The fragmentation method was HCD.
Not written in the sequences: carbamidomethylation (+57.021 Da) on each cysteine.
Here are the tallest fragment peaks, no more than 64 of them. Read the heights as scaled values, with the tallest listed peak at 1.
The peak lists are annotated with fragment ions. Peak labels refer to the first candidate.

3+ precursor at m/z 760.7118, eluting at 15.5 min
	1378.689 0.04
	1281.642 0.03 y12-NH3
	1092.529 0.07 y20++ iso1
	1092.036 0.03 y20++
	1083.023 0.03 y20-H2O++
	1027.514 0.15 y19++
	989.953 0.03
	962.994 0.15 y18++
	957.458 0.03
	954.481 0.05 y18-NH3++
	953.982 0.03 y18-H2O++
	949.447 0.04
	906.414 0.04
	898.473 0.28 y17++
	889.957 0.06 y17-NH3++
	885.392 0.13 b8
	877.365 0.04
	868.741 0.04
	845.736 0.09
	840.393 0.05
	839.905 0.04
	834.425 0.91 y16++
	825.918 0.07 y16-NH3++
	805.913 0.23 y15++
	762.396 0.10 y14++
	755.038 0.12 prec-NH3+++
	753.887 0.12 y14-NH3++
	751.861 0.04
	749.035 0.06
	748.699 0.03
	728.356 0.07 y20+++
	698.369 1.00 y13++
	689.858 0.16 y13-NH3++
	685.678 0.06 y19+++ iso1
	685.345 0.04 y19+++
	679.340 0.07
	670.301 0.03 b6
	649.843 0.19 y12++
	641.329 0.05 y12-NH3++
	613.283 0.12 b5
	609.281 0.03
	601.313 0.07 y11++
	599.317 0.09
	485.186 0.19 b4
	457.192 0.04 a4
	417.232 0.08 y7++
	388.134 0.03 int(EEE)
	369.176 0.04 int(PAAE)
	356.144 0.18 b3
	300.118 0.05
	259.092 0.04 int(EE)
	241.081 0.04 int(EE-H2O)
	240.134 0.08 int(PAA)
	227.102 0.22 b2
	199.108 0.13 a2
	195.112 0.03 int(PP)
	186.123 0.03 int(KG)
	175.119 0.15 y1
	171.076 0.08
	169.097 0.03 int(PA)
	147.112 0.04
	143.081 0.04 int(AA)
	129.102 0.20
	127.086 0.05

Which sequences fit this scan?
PEEEKGSQPPPAAESQSSLRR 99%